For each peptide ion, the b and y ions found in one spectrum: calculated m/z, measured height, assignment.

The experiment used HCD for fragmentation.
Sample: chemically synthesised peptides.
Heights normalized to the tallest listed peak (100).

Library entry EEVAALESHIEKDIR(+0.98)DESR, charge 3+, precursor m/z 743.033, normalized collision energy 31
175.119:4.0 [y(1)]
259.092:100.0 [b(2)]
262.151:20.0 [y(2)]
358.161:25.0 [b(3)]
391.194:21.0 [y(3)]
429.198:10.0 [b(4)]
500.235:6.0 [b(5)]
506.221:38.0 [y(4)]
510.259:5.0 [y(8)^2]
574.781:3.0 [y(9)^2]
613.319:2.0 [b(6)]
631.323:3.0 [y(10)^2]
663.306:10.0 [y(5)]
699.852:10.0 [y(11)^2]
726.354:4.0 [b(13)^2]
743.368:26.0 [y(12)^2]
776.390:8.0 [y(6)]
807.890:25.0 [y(13)^2]
864.432:36.0 [y(14)^2]
891.417:38.0 [y(7)]
899.950:46.0 [y(15)^2]
918.952:2.0 [b(16)^2]
935.469:54.0 [y(16)^2]
985.003:25.0 [y(17)^2]
1019.512:6.0 [y(8)]
1148.554:7.0 [y(9)]
1261.638:4.0 [y(10)]

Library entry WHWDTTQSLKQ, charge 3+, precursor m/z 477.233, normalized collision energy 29
147.076:38.0 [y(1)]
238.147:8.0 [y(4)^2]
275.171:78.0 [y(2)]
302.177:6.0 [y(5)^2]
313.130:4.0 [b(4)^2]
324.146:93.0 [b(2)]
352.701:5.0 [y(6)^2]
363.653:10.0 [b(5)^2]
388.255:26.0 [y(3)]
414.177:5.0 [b(6)^2]
475.287:100.0 [y(4)]
478.206:1.0 [b(7)^2]
510.225:21.0 [b(3)]
521.722:1.0 [b(8)^2]
603.346:43.0 [y(5)]
625.252:32.0 [b(4)]
704.394:7.0 [y(6)]
726.299:29.0 [b(5)]
827.347:9.0 [b(6)]
955.406:2.0 [b(7)]
1042.438:1.0 [b(8)]

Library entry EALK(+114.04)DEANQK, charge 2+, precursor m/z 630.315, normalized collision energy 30
147.113:11.0 [y(1)]
201.087:17.0 [b(2)]
275.171:5.0 [y(2)]
389.214:12.0 [y(3)]
460.251:14.0 [y(4)]
473.733:24.0 [y(7)^2]
530.275:47.0 [y(8)^2]
556.309:4.0 [b(4)]
565.794:11.0 [y(9)^2]
589.294:16.0 [y(5)]
671.336:5.0 [b(5)]
704.321:71.0 [y(6)]
946.459:100.0 [y(7)]
1059.543:8.0 [y(8)]

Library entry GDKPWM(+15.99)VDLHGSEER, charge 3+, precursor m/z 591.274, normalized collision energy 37
173.056:2.0 [b(2)]
175.119:21.0 [y(1)]
301.151:2.0 [b(3)]
304.162:33.0 [y(2)]
357.662:39.0 [y(6)^2]
398.203:3.0 [b(4)]
414.204:15.0 [y(7)^2]
433.204:3.0 [y(3)]
471.717:5.0 [y(8)^2]
520.236:13.0 [y(4)]
521.252:8.0 [y(9)^2]
577.258:100.0 [y(5)]
584.283:4.0 [b(5)]
594.769:7.0 [y(10)^2]
687.809:9.0 [y(11)^2]
714.317:45.0 [y(6)]
731.318:2.0 [b(6)]
736.335:12.0 [y(12)^2]
827.401:31.0 [y(7)]
942.428:27.0 [y(8)]
945.413:4.0 [b(8)]
1041.496:23.0 [y(9)]
1058.498:1.0 [b(9)]
1188.531:7.0 [y(10)]
1374.611:1.0 [y(11)]

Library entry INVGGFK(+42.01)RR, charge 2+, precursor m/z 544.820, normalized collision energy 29
175.119:37.0 [y(1)]
228.134:100.0 [b(2)]
327.203:12.0 [b(3)]
353.211:3.0 [y(5)^2]
381.722:10.0 [y(6)^2]
431.256:30.0 [y(7)^2]
488.278:49.0 [y(8)^2]
762.437:14.0 [y(6)]
861.505:13.0 [y(7)]
914.521:30.0 [b(8)]

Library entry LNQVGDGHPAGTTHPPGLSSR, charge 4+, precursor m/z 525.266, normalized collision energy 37
175.119:8.0 [y(1)]
228.134:18.0 [b(2)]
308.674:29.0 [y(6)^2]
349.183:3.0 [y(3)]
356.193:10.0 [b(3)]
357.201:91.0 [y(7)^2]
425.730:3.0 [y(8)^2]
426.558:4.0 [y(13)^3]
472.244:2.0 [y(14)^3]
519.289:14.0 [y(5)]
548.601:9.0 [y(17)^3]
555.289:5.0 [y(11)^2]
581.624:5.0 [y(18)^3]
590.807:5.0 [y(12)^2]
616.341:70.0 [y(6)]
639.333:53.0 [y(13)^2]
713.394:100.0 [y(7)]
822.398:7.0 [y(17)^2]
850.453:8.0 [y(8)]
871.932:4.0 [y(18)^2]
951.501:3.0 [y(9)]
1277.660:6.0 [y(13)]

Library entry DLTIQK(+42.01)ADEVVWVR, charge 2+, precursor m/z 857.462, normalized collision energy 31
175.119:20.0 [y(1)]
229.118:34.0 [b(2)]
274.187:16.0 [y(2)]
330.166:55.0 [b(3)]
443.250:9.0 [b(4)]
460.267:51.0 [y(3)]
559.335:30.0 [y(4)]
571.309:3.0 [b(5)]
572.311:2.0 [y(9)^2]
627.832:8.0 [b(11)^2]
636.341:10.0 [y(10)^2]
658.404:18.0 [y(5)]
692.883:2.0 [y(11)^2]
741.414:8.0 [b(6)]
787.446:28.0 [y(6)]
812.451:4.0 [b(7)]
902.473:51.0 [y(7)]
927.478:2.0 [b(8)]
973.510:100.0 [y(8)]
1056.521:3.0 [b(9)]
1143.616:85.0 [y(9)]
1155.589:2.0 [b(10)]
1254.658:26.0 [b(11)]
1271.674:83.0 [y(10)]
1384.758:18.0 [y(11)]
1485.806:6.0 [y(12)]

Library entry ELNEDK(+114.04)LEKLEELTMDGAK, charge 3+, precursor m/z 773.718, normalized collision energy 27
147.113:13.0 [y(1)]
218.150:6.0 [y(2)]
243.134:30.0 [b(2)]
275.171:27.0 [y(3)]
357.177:5.0 [b(3)]
390.198:7.0 [y(4)]
486.219:8.0 [b(4)]
521.239:14.0 [y(5)]
617.821:18.0 [y(11)^2]
622.286:35.0 [y(6)]
682.342:20.0 [y(12)^2]
728.370:8.0 [b(11)^2]
735.371:34.0 [y(7)]
738.884:18.0 [y(13)^2]
859.953:23.0 [y(14)^2]
864.413:49.0 [y(8)]
917.467:46.0 [y(15)^2]
981.988:29.0 [y(16)^2]
993.456:48.0 [y(9)]
1039.010:100.0 [y(17)^2]
1106.540:29.0 [y(10)]

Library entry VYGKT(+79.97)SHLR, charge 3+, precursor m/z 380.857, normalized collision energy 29
175.119:36.0 [y(1)]
213.135:3.0 [y(3)^2]
256.651:4.0 [y(4)^2]
263.139:7.0 [b(2)]
288.203:19.0 [y(2)]
411.205:6.0 [y(6)^2]
425.262:26.0 [y(3)]
439.716:41.0 [y(7)^2]
512.294:100.0 [y(4)]
521.247:29.0 [y(8)^2]
693.308:4.0 [y(5)]

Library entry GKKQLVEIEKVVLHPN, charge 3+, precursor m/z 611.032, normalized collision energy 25
186.124:11.1 [b(2)]
230.114:66.7 [y(2)]
759.438:22.2 [y(13)^2]
801.490:100.0 [b(14)^2]
823.485:33.3 [y(14)^2]

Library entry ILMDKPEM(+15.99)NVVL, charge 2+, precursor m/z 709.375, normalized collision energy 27
132.102:7.1 [y(1)]
227.175:80.0 [b(2)]
231.170:56.5 [y(2)]
358.216:8.2 [b(3)]
473.243:8.2 [b(4)]
487.738:7.1 [b(8)^2]
530.771:8.2 [y(9)^2]
544.759:88.2 [b(9)^2]
594.294:100.0 [b(10)^2]
596.291:3.5 [y(10)^2]
601.338:11.8 [b(5)]
643.828:8.2 [b(11)^2]
817.412:5.9 [y(7)]
827.433:4.7 [b(7)]
974.469:11.8 [b(8)]
1088.511:35.3 [b(9)]
1187.580:67.0 [b(10)]
1191.575:35.3 [y(10)]
1286.648:4.7 [b(11)]
1304.659:3.5 [y(11)]